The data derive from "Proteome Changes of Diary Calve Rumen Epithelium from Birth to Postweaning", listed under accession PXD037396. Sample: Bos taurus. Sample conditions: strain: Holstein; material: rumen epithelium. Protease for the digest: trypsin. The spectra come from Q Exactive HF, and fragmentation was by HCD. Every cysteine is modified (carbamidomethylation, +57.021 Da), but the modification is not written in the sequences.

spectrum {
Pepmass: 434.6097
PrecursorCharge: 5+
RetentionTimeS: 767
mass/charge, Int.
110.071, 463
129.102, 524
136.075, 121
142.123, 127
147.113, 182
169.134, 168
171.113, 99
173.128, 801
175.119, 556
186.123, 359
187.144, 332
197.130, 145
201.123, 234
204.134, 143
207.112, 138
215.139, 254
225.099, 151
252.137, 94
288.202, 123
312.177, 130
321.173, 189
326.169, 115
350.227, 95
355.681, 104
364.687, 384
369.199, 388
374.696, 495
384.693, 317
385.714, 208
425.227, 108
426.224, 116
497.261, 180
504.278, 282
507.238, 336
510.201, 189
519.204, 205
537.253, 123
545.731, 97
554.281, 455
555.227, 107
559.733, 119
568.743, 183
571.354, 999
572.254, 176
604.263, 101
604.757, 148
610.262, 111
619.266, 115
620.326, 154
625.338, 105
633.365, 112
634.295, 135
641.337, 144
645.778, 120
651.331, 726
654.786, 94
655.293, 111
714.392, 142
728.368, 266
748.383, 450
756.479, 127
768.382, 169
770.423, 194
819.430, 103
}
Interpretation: LTVASHEEMHNTAPPGQGHR (very likely, 90%)
Mods: none | Molecular formula: C90H141N31O30S | Calculated mass: 2168.0181 Da | Precursor mass error: -2.8 ppm | Bond coverage: 8 of 19 | From protein: Protein S100-A9 (S100A9, P28783) | Position in protein: 86-105 | Species: Bos taurus | Neutral mass: 2168.012 Da | Order not fixed by the main ion series: L1-T2, V3-A13
Marked peaks:
  110.07 Imm-H
  175.12 y1
  187.14 a2
  197.13 b2-H2O
  215.14 b2
  312.18 y2
  326.17 y6^2+
  369.20 y3
  374.70 y7^2+
  497.26 y4
  537.25 y5-NH3
  554.28 y5
  651.33 y6
  748.38 y7